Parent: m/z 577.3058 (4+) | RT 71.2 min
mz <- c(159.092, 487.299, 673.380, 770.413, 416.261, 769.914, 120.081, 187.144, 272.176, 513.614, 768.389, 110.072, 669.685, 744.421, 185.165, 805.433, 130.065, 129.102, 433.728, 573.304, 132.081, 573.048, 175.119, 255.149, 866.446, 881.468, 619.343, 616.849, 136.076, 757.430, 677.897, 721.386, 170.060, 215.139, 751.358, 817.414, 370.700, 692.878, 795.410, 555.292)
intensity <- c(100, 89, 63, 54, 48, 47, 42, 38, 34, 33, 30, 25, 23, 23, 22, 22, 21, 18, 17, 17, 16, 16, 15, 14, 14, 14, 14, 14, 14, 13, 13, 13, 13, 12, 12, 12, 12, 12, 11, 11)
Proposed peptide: WLM(ox)HLAPGFKLDHAWAGIAR
Match confidence: high, 99%
Formula: C109H160N30O24S
Monoisotopic mass: 2305.1942 Da
Taxon: Homo sapiens
Order not fixed by the main ion series: W1-L2, M3-L5, L11-D12, G17-A19
Ions assigned: 175.12 -> y1+, 416.26 -> y4+, 487.30 -> y5+, 673.38 -> y6+, 744.42 -> y7+, 881.47 -> y8+, 555.29 -> y10++, 619.34 -> y11++, 692.88 -> y12++, 721.39 -> y13++, 769.91 -> y14++, 513.61 -> y14+++, 805.43 -> y15++, 669.69 -> y18+++, 768.39 -> b6+, 817.41 -> b14++, 272.18 -> a2+, 573.05 -> precursor-NH3++++, 110.07 -> imm H, 120.08 -> imm F, 159.09 -> imm W, 573.30 -> precursor-NH3++++ iso1, 770.41 -> y14++ iso1

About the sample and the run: Material from Homo sapiens was analysed. Experimental condition: strain: Jurkat; extract: K-GG peptide immunoprecipitation; method: SILAC triple labelling (light/medium/heavy), basic reversed-phase fractionation; fraction: basic reversed-phase fraction 7. The peptides result from digestion with trypsin. Fragmented using HCD.